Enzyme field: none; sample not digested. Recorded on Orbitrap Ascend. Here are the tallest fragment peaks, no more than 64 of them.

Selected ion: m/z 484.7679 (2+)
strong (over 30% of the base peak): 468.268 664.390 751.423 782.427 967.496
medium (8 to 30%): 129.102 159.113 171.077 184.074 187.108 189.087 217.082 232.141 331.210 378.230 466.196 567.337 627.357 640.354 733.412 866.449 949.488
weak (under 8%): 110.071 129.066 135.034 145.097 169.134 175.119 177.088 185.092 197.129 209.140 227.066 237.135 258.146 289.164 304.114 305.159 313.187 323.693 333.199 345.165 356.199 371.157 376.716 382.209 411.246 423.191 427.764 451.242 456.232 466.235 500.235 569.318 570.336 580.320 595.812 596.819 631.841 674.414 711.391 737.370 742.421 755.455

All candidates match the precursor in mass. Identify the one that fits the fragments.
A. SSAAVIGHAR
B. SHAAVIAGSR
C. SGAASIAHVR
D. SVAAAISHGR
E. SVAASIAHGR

D - SVAAAISHGR.

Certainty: 99%
Ion assignments:
H immonium: 110.071
a2: 159.113
y1: 175.119
b2: 187.108
y2: 232.141
b3: 258.146
y7++: 356.199
b5-H2O: 382.209
y4: 456.232
y5: 569.318
y6: 640.354
y7: 711.391
y8: 782.427
Probably co-isolated: TDSPVHVGR, 2+, precursor 484.25. Ions: b2 217.082, b3 304.114, y3 331.210, y4 468.268, b5 500.235, y5 567.337, y6 664.390, y7 751.423, y8 866.449